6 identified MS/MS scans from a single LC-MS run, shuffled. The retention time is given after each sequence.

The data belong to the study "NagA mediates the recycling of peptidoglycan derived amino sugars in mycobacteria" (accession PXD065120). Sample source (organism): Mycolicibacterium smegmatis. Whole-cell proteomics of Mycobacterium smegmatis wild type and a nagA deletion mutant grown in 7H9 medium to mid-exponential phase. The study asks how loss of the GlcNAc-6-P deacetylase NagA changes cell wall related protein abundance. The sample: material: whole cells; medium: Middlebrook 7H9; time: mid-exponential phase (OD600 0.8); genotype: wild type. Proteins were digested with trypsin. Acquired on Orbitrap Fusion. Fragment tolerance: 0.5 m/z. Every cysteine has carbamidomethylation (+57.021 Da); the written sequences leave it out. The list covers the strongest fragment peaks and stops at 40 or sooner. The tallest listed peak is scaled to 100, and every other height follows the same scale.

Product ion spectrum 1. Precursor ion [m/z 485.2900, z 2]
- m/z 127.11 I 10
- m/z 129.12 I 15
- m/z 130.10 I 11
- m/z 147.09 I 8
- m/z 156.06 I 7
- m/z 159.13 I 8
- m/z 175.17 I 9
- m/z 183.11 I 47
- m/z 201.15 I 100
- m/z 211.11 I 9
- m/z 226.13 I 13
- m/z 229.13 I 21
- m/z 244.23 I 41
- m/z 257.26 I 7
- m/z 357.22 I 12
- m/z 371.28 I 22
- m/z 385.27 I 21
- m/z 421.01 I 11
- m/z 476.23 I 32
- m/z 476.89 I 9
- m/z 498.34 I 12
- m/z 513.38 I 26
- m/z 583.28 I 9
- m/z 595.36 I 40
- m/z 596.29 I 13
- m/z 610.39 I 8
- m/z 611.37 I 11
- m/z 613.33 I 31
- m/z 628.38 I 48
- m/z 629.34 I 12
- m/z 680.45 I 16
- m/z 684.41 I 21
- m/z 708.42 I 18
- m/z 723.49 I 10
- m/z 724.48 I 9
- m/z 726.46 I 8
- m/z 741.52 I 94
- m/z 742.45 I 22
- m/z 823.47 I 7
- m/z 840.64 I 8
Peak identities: 147.09 y1; 244.23 y2; 357.22 y3; 513.38 y4; 257.26 y4++; 628.38 y5; 741.52 y6; 371.28 y6++; 840.64 y7; 421.01 y7++; 229.13 b2; 613.33 b5; 726.46 b6; 129.12 y1-H2O; 226.13 y2-H2O; 610.39 y5-H2O; 611.37 y5-NH3; 723.49 y6-H2O; 211.11 b2-H2O; 595.36 b5-H2O; 708.42 b6-H2O; 201.15 a2; 476.23 prec-H2O++; 629.34 y5 iso1; 742.45 y6 iso1
Candidates:
#1 EVIDRLPK [99%]
Retention time: 28.8 min

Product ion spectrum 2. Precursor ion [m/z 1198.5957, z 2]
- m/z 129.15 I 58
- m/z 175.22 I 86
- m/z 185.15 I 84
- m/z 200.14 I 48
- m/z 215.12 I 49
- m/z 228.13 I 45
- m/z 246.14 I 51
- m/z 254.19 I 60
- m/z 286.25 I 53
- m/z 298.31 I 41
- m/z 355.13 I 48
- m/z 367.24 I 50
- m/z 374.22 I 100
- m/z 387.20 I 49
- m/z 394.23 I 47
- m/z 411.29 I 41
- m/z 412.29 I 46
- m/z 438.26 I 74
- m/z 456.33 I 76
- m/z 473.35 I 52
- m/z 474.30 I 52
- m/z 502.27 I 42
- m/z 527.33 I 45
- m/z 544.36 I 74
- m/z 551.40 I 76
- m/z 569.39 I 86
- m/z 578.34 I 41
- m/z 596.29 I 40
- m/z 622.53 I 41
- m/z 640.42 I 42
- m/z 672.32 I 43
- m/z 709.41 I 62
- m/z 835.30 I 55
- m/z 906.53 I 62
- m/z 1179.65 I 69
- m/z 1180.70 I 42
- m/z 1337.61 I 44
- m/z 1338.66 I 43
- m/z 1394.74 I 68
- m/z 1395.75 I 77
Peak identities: 175.22 y1; 246.14 y2; 374.22 y3; 473.35 y4; 544.36 y5; 672.32 y6; 906.53 y8; 1179.65 y11; 1337.61 y13; 1394.74 y14; 254.19 b3-H2O; 456.33 b5-H2O; 569.39 b6-H2O; 640.42 b7-H2O; 1180.70 y11 iso1; 1338.66 y13 iso1
Candidates:
#1 ASLTTLASAWGGTGSEAYQAVQAR [99%]
Retention time: 90.1 min

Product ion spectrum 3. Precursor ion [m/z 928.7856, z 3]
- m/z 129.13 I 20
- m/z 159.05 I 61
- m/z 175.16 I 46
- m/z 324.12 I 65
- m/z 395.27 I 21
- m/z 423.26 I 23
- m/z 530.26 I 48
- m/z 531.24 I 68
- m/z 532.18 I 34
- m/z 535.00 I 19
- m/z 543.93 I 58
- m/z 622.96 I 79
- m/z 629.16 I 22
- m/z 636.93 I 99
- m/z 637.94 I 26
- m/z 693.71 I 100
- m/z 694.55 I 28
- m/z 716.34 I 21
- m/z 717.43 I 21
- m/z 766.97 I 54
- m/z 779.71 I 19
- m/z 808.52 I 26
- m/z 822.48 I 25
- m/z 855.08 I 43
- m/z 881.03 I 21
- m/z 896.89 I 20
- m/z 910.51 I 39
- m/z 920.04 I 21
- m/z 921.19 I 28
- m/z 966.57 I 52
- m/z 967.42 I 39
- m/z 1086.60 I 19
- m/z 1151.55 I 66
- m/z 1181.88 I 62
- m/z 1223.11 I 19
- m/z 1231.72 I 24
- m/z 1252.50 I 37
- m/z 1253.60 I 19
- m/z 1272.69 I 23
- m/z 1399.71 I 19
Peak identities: 175.16 y1; 531.24 y5; 822.48 y7; 966.57 y9; 1151.55 y11; 1252.50 y12; 1399.71 y13; 1181.88 y21++; 324.12 b3; 423.26 b4; 716.34 b6; 1086.60 b10; 543.93 b10++; 1272.69 b11; 636.93 b11++; 693.71 b12++; 766.97 b13++; 535.00 b10-H2O++; 808.52 b14-H2O++; 395.27 a4; 159.05 W immonium; 967.42 y9 iso1; 1253.60 y12 iso1
Candidates:
#1 GEHVHRPTTAWLFTGQGSQYPGMAR [99%]
Retention time: 53.8 min

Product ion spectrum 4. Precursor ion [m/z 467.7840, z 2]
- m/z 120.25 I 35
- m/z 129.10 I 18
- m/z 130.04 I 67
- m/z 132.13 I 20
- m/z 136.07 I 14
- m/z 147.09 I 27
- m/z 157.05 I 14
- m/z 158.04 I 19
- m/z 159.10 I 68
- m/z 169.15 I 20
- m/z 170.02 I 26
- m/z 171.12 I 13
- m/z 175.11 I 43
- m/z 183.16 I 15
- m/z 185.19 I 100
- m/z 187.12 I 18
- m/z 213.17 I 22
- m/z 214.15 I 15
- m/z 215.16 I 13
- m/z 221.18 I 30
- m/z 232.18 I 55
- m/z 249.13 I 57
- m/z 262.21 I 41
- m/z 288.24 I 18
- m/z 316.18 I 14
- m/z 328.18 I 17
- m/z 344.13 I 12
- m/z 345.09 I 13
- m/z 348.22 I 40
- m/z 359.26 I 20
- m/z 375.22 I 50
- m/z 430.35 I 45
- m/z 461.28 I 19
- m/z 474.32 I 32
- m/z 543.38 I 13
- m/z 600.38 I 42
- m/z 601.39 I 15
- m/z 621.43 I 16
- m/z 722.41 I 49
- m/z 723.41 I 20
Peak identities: 147.09 y1; 262.21 y2; 375.22 y3; 474.32 y4; 621.43 y5; 722.41 y6; 213.17 b2; 461.28 b4; 129.10 y1-H2O; 185.19 a2; 120.25 F immonium; 723.41 y6 iso1
Candidates:
#1 VLTFVLDK [99%]
Retention time: 63.0 min

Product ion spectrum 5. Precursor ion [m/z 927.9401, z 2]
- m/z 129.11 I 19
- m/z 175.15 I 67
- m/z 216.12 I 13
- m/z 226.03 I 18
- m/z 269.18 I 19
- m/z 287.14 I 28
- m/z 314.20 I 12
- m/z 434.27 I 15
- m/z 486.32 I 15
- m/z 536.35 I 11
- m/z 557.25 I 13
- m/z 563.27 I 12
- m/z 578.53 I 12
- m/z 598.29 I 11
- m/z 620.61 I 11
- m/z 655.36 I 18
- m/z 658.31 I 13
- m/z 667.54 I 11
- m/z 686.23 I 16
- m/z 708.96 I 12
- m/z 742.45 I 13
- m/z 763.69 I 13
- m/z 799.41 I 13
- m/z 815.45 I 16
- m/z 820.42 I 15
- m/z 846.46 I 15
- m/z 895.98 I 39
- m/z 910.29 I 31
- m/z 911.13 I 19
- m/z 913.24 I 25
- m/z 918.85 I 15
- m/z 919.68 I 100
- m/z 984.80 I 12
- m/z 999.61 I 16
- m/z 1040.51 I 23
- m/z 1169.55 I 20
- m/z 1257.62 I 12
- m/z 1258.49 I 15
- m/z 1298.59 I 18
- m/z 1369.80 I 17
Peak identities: 175.15 y1; 598.29 y4; 655.36 y5; 742.45 y6; 1040.51 y9; 1169.55 y10; 1298.59 y11; 1369.80 y12; 763.69 y13++; 820.42 y14++; 216.12 b2; 486.32 b4; 557.25 b5; 686.23 b6; 815.45 b7; 999.61 b9; 1257.62 b12; 287.14 y2-NH3; 434.27 y3-NH3; 658.31 a6; 918.85 prec-H2O++
Candidates:
#1 SQNRAEEAINSGFFER [99%]
Retention time: 48.4 min

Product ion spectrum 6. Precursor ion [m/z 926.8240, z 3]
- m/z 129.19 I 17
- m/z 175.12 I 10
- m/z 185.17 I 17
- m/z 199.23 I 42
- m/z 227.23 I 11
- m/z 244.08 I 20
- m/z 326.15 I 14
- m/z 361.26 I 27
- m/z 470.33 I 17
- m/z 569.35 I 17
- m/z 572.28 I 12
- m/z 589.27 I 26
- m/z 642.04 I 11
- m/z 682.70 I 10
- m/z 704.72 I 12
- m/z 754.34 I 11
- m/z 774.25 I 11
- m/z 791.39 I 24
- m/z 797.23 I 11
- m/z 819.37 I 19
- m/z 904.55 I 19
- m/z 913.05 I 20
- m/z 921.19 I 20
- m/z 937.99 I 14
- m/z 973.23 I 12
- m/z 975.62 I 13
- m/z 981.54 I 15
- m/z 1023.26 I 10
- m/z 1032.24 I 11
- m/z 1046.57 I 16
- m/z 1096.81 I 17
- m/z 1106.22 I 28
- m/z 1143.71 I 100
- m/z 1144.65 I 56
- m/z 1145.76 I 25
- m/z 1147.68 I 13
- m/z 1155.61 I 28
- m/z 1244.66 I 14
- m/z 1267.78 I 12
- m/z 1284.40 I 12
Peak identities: 175.12 y1; 361.26 y3; 589.27 y5; 791.39 y7; 904.55 y8; 975.62 y9; 1046.57 y10; 1143.71 y11; 1244.66 y12; 913.05 y17++; 981.54 y18++; 1032.24 y19++; 227.23 b2; 470.33 b4; 569.35 b5; 937.99 b17++; 1023.26 y19-H2O++; 1096.81 y20-H2O++; 1267.78 y23-H2O++; 199.23 a2; 572.28 y5-NH3 or y11++; 921.19 prec-H2O+++; 1144.65 y11 iso1
Candidates:
#1 LIDKVFTHWGISHTPAALSDLDSVR [99%]
Retention time: 78.4 min